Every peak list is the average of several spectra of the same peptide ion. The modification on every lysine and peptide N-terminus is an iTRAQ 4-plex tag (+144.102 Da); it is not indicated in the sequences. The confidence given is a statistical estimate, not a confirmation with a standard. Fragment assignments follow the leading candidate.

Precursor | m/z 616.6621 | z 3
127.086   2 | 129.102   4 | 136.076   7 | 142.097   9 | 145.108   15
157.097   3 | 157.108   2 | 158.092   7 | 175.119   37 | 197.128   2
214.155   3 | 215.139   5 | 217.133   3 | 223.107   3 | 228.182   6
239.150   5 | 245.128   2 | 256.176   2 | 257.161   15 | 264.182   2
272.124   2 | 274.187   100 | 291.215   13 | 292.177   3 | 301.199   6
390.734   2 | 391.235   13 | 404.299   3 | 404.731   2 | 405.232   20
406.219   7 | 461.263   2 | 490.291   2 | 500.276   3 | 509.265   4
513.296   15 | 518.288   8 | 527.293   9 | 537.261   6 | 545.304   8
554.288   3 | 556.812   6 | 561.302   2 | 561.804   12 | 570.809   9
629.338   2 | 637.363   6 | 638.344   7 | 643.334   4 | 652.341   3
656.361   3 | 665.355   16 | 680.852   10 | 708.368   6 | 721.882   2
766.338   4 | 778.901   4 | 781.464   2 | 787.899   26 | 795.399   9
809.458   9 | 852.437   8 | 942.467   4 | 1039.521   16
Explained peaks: 175.119 (y1 +R); 274.187 (y2 +V); 545.304 (y5 +GVD); 708.368 (y6 +Y); 795.399 (y7 +S); 942.467 (y8 +F); 1039.521 (y9 +P); 656.361 (y10^2 +K); 721.882 (y11^2 +M); 778.901 (y12^2 +N); 292.177 (b1 +F); 406.219 (b2 +N); 537.261 (b3 +M); 809.458 (b4 +K); 405.232 (b4^2); 527.293 (b6^2 +PF); 570.809 (b7^2 +S); 652.341 (b8^2 +Y); 680.852 (b9^2 +G); 787.899 (b11^2 +VD); 157.108 (y1-H2O); 158.092 (y1-NH3); 256.176 (y2-H2O); 257.161 (y2-NH3); 518.288 (b6-H2O^2); 561.804 (b7-H2O^2); 643.334 (b8-H2O^2); 264.182 (a1); 509.265 (a3); 781.464 (a4); 129.102 (int(GV-CO)); 157.097 (int(GV)); 217.133 (int(PF-CO)); 245.128 (int(PF)); 272.124 (int(GVD)); 136.076 (imm(Y)); 145.108 (whole tag)
ID: FNMKPFSYGVDVR
Estimated probability: 0.99
Modifications: only the fixed ones
Theoretical neutral mass: 1846.9644 Da
Backbone bonds with an ion: 11 of 12

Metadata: The sample is from Plasmodium falciparum. Note that fragmentation was by HCD.